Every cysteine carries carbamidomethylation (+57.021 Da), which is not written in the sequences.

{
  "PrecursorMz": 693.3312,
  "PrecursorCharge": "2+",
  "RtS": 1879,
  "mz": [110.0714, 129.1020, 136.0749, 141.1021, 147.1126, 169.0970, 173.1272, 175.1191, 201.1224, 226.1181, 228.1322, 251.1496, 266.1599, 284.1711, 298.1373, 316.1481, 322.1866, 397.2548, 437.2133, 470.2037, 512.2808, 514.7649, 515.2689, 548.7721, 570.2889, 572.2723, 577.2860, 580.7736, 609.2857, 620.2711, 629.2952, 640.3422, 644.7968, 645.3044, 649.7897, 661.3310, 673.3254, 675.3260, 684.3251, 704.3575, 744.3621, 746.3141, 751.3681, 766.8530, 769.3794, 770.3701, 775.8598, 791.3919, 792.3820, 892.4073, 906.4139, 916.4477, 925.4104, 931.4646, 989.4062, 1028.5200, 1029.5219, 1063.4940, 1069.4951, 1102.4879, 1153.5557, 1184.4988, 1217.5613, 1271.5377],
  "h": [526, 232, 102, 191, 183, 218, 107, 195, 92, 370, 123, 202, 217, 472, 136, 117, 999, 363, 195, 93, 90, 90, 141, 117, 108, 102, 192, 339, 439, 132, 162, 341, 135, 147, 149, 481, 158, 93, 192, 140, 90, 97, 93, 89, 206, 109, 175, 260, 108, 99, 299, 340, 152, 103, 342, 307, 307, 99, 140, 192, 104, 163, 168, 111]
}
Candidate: PAGPM(+15.99)FEGADIHK
Chance of being right: 0.99
Mods: oxidation on M5 | Elemental formula: C61H92N16O19S | Precursor mass error: +2.4 ppm | Cleavages seen: 11 of 12 | Residues whose order the peaks leave open: G8-A9
Peak annotations: 110.0714 (imm. H), 661.3310 (p-CH4SO++), 284.1711 (y2+), 609.2857 (y11++), 226.1181 (b3+), 397.2548 (y3+), 989.4062 (b10+), 640.3422 (y6+), 916.4477 (y8+), 580.7736 (y10++), 129.1020 (y1-H2O+), 169.0970 (b2+), 266.1599 (y2-H2O+), 769.3794 (y7+), 251.1496 (internal IH), 437.2133 (internal ADIH), 1102.4879 (b11+), 577.2860 (y11-CH4SO++), 684.3251 (p-H2O++), 141.1021 (a2+), 147.1126 (y1+), 1217.5613 (y11+), 645.3044 (y12++ isotope), 644.7968 (y12++), 620.2711 (b12++), 548.7721 (y10-CH4SO++), 1153.5557 (y11-CH4SO+), 1063.4940 (y9+), 746.3141 (b7+), 470.2037 (b5+), 751.3681 (y7-H2O+), 512.2808 (y4+)

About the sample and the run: Material from Homo sapiens was analysed. Precursor fragmentation: HCD.